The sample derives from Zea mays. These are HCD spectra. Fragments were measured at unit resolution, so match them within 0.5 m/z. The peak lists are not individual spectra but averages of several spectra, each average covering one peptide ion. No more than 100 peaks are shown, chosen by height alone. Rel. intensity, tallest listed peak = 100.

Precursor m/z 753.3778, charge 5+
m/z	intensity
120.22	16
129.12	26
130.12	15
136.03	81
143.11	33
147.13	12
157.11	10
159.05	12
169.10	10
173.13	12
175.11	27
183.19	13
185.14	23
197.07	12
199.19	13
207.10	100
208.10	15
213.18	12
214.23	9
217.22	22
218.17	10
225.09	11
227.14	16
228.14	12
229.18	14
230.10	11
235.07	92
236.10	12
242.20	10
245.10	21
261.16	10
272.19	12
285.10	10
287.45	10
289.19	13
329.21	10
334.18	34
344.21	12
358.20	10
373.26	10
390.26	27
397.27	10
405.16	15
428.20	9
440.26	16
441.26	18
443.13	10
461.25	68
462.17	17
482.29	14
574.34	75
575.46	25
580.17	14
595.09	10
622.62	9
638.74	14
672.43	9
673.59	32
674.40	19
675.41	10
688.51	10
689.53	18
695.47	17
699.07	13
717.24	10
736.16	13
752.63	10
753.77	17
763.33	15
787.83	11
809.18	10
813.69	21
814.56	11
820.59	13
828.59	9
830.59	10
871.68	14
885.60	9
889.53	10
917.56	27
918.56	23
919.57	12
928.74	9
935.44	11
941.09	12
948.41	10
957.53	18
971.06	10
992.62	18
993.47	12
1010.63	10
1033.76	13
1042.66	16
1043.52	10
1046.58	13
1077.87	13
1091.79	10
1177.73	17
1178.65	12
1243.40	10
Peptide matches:
#1 AYVAVNDSGWHQLVSHWLNTHAVMEPFVIATNR, probability 99%
Formula: C171H252N48O47S | Explained intensity: 42% | Bond coverage: 13 of 32 | Order taken from the database: A1-Y2, V5-V23
Identified fragments:
175.11 → y1
289.19 → y2
390.26 → y3
461.25 → y4
574.34 → y5
673.59 → y6
820.59 → y7
917.56 → y8
1046.58 → y9
1177.73 → y10
235.07 → b2
334.18 → b3
405.16 → b4
157.11 → y1-H2O
272.19 → y2-NH3
207.10 → a2
120.22 → imm. F
136.03 → imm. Y
159.05 → imm. W
462.17 → y4 13C
575.46 → y5 13C
1178.65 → y10 13C